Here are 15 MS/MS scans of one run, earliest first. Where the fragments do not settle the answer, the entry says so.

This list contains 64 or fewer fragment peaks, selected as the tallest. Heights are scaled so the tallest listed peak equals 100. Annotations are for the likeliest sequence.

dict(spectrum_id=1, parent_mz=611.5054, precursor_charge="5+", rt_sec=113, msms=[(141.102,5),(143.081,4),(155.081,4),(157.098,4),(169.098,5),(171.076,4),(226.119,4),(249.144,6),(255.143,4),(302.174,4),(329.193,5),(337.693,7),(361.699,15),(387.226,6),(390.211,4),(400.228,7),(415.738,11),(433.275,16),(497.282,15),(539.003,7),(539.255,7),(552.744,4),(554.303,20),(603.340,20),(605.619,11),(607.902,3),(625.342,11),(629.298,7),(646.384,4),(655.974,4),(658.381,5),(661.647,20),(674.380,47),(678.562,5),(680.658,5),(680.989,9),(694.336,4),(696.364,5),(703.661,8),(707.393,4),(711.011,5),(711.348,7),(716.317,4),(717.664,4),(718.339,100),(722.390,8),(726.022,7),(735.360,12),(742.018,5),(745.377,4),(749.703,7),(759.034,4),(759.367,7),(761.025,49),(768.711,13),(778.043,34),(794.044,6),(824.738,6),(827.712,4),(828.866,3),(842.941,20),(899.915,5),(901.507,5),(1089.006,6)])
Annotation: no assignments
Best hit: not identified

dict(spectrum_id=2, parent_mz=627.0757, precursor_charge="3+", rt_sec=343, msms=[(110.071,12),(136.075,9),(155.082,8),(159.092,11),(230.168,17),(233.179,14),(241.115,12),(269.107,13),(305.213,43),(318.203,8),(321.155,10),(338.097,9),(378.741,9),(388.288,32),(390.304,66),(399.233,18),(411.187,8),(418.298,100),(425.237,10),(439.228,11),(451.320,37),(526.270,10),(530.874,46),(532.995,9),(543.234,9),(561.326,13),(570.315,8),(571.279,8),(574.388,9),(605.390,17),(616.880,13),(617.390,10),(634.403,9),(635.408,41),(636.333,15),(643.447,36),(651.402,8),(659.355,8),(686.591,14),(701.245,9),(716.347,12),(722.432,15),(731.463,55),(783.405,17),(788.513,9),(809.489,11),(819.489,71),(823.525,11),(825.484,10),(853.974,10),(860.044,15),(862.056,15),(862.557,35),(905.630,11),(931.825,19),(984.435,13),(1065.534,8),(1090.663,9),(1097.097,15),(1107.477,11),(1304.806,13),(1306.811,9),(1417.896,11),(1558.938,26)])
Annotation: y1 (451.320), y3 (635.408), y3^2 (318.203), y4 (722.432), y5 (819.489), y8^2 (731.463), b1 (418.298), b4^2 (530.874), y3-H2O (617.390), a1 (390.304), internal PLK(tmtpro) (643.447), whole tag (305.213)
Best hit: (tmtpro)-IPLK(tmtpro)PSPSK(tmtpro) (0.70)

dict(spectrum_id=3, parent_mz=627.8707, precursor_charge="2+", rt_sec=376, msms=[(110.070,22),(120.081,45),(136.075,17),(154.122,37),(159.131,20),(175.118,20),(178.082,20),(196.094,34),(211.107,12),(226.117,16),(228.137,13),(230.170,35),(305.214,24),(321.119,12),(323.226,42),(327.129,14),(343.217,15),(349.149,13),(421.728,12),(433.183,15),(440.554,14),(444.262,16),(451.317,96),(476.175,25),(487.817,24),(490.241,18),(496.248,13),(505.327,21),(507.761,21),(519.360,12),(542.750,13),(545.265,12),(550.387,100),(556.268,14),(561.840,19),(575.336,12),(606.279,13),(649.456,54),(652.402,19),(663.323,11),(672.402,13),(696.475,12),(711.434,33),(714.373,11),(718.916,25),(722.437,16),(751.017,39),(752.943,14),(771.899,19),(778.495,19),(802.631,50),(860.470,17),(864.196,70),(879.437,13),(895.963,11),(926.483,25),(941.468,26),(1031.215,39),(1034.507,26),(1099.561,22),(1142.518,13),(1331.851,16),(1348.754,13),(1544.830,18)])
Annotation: no assignments
Best hit: not identified

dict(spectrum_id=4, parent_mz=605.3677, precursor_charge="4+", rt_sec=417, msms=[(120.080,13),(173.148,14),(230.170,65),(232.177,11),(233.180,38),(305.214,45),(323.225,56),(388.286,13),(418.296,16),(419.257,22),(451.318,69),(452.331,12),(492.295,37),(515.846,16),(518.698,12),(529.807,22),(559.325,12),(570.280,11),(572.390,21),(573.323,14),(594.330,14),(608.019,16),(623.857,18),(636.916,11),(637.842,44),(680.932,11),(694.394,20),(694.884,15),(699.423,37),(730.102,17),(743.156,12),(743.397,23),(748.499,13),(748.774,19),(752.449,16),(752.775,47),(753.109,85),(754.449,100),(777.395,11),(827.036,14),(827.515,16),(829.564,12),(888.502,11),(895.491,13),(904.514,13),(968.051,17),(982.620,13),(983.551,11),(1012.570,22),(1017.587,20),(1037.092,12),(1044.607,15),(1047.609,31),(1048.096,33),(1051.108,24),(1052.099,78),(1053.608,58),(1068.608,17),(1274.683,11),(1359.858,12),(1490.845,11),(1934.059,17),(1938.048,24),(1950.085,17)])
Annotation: y1 (451.318), y3^2 (515.846), y4^2 (572.390), y5^2 (636.916), b1 (418.296), b7 (1017.587), b10^2 (694.884), F immonium (120.080), whole tag (305.214)
Best hit: (tmtpro)-IGRSDLAEELK(tmtpro)FK(tmtpro) (0.75)

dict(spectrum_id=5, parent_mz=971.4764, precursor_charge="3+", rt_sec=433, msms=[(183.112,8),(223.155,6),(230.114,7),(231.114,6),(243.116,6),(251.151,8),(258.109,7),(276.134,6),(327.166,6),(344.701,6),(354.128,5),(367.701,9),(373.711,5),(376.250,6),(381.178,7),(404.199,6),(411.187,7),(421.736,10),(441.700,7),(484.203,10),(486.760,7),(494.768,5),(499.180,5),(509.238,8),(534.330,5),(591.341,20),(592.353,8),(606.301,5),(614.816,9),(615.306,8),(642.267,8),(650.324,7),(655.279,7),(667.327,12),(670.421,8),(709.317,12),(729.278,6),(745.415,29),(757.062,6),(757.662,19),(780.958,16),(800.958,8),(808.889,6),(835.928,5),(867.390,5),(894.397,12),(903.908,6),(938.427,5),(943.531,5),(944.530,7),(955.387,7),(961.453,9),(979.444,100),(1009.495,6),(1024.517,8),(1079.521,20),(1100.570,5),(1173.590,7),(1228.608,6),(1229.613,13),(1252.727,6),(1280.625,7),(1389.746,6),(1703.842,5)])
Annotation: y8^2 (441.700), y9 (979.444), b1 (376.250), b4 (591.341), b6 (745.415), b10 (1228.608), y5-H2O^2 (276.134), internal PGPE (381.178), internal PPSE (411.187), internal PEQE (484.203), internal PGPEQ (509.238), internal PEQEAS (642.267)
Best hit: (tmtpro)-AASGPGPEQEASFTVTVPPSEGSSYR (0.90)
Molecular formula: C120[13C]7H195N31[15N]2O45
Protein's organism: Homo sapiens

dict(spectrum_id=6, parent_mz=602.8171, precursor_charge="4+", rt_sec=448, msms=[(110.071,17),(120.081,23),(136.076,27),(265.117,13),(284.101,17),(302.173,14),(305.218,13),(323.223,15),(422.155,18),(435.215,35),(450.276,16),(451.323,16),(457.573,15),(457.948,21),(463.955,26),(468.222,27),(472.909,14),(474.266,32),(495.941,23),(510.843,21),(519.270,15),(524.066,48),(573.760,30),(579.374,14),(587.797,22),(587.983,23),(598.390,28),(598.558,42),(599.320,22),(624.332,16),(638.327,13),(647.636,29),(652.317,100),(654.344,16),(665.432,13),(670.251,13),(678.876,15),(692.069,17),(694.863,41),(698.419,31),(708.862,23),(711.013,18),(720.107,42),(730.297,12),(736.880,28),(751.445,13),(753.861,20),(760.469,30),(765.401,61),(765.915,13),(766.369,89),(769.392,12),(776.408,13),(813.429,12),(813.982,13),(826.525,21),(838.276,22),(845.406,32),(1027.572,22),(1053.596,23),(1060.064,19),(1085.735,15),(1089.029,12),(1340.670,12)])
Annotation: y4 (474.266), y6 (766.369), b6^2 (519.270), b7^2 (587.797), b8^2 (652.317), b8^3 (435.215), b9^2 (708.862), b9^3 (472.909), b10^2 (765.401), b11-NH3^2 (813.429), precursor-NH3^4 (598.558), internal YEE (422.155), H immonium (110.071), F immonium (120.081), Y immonium (136.076)
Best hit: (tmtpro)-NAEFDRHELLIYEEVAR (0.90)
Molecular formula: C101[13C]7H167N27[15N]2O33
Protein's organism: Homo sapiens

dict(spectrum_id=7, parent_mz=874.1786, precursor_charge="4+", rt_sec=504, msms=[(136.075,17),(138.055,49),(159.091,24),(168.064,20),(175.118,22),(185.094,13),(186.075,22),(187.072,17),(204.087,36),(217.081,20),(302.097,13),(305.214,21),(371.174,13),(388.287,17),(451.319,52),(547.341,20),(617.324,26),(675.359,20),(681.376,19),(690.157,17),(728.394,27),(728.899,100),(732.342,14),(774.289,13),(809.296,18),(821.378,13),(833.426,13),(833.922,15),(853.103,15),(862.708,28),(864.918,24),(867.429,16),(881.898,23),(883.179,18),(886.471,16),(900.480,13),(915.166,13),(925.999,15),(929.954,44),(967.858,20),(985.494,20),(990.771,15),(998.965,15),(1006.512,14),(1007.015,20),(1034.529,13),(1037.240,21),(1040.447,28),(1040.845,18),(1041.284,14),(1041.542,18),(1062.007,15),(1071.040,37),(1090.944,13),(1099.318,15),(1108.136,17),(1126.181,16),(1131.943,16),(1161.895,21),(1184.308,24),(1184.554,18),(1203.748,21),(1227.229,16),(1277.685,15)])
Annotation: y1 (451.319), y3 (681.376), y5 (867.429), y17^3 (853.103), b4 (675.359), b8^2 (728.899), b13^2 (1007.015), b14^2 (1071.040), y10-H2O^2 (732.342), internal GED (302.097), internal PSW (371.174), W immonium (159.091), whole tag (305.214)
Best hit: (tmtpro)-PTGDFDSK(tmtpro)PSWADQVEEEGEDDK(tmtpro) (0.90)
Molecular formula: C133[13C]21H232N30[15N]6O55
Protein's organism: Homo sapiens

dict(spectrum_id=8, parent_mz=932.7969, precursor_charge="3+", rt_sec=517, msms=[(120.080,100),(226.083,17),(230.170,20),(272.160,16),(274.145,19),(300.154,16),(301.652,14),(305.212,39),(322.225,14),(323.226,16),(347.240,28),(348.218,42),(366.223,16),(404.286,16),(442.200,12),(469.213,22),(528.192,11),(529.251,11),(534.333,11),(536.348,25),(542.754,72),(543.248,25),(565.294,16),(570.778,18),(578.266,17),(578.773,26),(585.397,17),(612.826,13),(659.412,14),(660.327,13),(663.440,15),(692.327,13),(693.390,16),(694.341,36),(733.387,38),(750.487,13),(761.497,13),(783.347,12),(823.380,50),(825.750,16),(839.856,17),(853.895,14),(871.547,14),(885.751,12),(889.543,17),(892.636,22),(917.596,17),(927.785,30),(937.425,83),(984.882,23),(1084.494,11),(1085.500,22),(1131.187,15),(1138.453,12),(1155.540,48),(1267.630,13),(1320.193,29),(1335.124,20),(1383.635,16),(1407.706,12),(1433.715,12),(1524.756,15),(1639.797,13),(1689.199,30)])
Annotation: no assignments
Best hit: no confident match

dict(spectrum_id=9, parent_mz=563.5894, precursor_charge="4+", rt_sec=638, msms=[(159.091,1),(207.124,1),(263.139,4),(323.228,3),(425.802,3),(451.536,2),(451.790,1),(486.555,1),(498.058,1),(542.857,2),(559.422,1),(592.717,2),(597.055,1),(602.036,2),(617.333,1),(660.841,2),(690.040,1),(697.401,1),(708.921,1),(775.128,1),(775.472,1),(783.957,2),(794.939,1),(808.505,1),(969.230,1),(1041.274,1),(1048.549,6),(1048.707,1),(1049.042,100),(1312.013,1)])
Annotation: no assignments
Best hit: unknown

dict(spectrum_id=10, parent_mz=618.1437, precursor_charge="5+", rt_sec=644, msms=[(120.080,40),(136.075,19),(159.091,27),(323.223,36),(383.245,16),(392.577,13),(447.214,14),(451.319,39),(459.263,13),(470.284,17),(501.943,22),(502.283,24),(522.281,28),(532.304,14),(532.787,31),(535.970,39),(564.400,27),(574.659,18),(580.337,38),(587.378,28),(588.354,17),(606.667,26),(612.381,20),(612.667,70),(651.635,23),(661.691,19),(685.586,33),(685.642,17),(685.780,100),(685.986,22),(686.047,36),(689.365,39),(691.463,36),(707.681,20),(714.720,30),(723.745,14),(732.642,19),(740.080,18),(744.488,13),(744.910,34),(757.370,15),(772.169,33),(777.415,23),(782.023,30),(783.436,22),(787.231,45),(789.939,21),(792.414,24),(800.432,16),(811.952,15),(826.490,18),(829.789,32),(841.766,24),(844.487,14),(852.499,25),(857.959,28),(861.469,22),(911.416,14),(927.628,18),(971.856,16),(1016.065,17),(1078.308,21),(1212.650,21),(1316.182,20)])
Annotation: no assignments
Best hit: none found

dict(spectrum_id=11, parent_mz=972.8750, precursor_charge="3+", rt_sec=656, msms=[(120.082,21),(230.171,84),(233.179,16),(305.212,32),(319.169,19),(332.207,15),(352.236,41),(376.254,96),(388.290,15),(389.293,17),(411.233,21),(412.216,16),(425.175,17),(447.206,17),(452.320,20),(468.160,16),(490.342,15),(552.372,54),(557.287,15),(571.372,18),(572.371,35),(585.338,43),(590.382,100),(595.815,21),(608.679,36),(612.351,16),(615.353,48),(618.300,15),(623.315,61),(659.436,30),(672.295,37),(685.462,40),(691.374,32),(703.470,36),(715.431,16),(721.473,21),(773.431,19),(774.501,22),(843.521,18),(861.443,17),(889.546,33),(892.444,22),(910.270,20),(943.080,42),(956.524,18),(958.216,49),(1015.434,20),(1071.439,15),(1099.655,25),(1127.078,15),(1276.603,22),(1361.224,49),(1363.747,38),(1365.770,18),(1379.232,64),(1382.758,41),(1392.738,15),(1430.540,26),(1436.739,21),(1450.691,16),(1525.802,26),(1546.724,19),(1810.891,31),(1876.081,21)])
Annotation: b1 (376.254), b3 (590.382), b4 (703.470), b5 (774.501), b3-H2O (572.371), b4-H2O (685.462), b8-H2O (1099.655), whole tag (305.212)
Best hit: (tmtpro)-AITIANQTNC(cam)PLYITK(ac)VMSK(tmtpro) (0.25)

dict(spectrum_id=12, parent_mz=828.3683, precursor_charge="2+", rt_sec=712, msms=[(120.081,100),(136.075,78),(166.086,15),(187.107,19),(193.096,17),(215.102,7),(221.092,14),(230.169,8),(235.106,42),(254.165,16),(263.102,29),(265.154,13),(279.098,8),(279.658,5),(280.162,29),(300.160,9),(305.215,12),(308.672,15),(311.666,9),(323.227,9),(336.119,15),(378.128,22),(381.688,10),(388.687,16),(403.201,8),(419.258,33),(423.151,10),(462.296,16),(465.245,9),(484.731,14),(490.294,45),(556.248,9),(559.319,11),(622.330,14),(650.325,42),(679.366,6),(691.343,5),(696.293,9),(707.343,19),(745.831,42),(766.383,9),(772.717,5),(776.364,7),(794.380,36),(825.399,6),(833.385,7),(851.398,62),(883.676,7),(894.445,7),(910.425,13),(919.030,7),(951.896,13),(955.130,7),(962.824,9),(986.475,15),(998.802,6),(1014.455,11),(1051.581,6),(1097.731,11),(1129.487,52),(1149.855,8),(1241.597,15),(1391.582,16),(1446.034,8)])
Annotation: no assignments
Best hit: unknown

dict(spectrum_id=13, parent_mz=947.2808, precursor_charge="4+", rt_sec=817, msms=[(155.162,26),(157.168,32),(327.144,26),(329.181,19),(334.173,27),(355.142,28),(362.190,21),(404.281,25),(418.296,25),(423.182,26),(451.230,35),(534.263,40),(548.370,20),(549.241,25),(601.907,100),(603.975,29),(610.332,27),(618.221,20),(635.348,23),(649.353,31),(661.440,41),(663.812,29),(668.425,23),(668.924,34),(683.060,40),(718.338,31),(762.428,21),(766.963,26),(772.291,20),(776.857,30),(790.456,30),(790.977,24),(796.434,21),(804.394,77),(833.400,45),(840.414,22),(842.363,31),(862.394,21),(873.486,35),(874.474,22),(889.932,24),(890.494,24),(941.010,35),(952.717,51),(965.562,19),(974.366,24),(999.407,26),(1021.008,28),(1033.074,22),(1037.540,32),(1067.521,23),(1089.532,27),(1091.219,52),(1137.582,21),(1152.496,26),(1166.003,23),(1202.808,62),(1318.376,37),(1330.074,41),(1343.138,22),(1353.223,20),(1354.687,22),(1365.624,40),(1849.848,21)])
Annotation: no assignments
Best hit: unknown

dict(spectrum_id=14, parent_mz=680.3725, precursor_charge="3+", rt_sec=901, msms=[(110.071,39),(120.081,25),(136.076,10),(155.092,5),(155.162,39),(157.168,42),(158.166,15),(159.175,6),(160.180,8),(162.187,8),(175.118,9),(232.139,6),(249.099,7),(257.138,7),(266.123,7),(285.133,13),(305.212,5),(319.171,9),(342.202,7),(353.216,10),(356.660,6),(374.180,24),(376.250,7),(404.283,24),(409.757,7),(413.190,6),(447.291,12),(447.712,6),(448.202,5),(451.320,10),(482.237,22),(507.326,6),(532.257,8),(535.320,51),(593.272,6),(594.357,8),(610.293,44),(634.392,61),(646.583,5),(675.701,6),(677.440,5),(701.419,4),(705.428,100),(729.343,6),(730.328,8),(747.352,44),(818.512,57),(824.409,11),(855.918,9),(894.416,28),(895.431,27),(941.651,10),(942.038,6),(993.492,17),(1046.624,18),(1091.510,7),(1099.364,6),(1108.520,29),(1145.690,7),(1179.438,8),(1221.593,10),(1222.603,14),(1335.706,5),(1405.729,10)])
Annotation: no assignments
Best hit: unidentified

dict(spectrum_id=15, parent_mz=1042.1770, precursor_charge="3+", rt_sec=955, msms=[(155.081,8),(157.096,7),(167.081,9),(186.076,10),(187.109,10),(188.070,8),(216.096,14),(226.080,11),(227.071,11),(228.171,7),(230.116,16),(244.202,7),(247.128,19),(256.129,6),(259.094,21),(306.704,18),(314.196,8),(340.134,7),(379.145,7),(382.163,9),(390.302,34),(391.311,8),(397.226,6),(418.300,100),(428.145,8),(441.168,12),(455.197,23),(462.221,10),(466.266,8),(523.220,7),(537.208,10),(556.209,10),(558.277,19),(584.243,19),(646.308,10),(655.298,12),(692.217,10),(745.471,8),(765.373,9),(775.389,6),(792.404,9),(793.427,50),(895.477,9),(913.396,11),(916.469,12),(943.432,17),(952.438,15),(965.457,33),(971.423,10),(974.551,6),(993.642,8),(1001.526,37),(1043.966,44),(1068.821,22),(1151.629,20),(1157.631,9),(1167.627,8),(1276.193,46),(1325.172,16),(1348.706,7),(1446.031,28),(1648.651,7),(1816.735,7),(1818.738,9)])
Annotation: no assignments
Best hit: unidentified

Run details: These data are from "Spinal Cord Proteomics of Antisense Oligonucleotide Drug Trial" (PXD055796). The sample under study is from Homo sapiens. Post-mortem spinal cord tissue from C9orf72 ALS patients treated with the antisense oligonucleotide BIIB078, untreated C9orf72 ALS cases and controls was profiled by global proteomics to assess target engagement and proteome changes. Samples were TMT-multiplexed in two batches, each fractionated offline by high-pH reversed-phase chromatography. Conditions of this sample: run type: fraction series; material: spinal cord tissue; extract: high-pH reversed-phase peptide fraction; fraction: 54. Protein digestion was performed with trypsin. The spectra come from Orbitrap Astral, and fragmentation was by HCD.